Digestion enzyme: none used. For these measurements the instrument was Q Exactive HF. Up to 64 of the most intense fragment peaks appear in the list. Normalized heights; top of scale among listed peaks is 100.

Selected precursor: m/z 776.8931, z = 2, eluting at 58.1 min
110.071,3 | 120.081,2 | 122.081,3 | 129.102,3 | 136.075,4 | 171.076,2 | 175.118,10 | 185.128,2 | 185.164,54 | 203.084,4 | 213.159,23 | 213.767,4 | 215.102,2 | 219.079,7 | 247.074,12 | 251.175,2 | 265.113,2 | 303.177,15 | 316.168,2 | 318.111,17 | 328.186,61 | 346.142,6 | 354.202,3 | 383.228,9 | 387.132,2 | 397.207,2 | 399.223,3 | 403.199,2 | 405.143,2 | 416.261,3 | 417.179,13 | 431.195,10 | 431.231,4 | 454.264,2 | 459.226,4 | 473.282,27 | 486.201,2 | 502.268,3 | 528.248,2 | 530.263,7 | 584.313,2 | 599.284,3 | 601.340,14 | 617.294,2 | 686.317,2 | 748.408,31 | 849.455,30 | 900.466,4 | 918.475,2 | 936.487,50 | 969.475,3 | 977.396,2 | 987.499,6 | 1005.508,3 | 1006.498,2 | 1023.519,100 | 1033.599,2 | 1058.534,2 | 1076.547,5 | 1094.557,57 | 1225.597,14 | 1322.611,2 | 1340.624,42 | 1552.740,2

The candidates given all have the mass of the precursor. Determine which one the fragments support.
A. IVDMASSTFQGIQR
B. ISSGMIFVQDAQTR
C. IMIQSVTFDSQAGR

IVDMASSTFQGIQR, choice A. The matched b and y ions number 17 for A, 1 for B and 3 for C.

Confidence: 99%
Assignments: Imm-F = 120.081, y1 = 175.118, a2 = 185.164, internal-MA = 203.084, b2 = 213.159, internal-VD = 215.102, internal-DM-CO = 219.079, internal-DM = 247.074, y2 = 303.177, internal-DMA = 318.111, b3 = 328.186, internal-VDM = 346.142, internal-DMAS = 405.143, y3 = 416.261, internal-VDMA = 417.179, a4 = 431.231, b4 = 459.226, y4 = 473.282, a5 = 502.268, b5 = 530.263, y5-NH3 = 584.313, b6-H2O = 599.284, y5 = 601.340, b6 = 617.294, b7-H2O = 686.317, y6 = 748.408, y7 = 849.455, y8-H2O = 918.475, y8 = 936.487, y9-H2O = 1005.508, y9-NH3 = 1006.498, y9 = 1023.519, y10-H2O = 1076.547, y10 = 1094.557, y11 = 1225.597, y12-H2O = 1322.611, y12 = 1340.624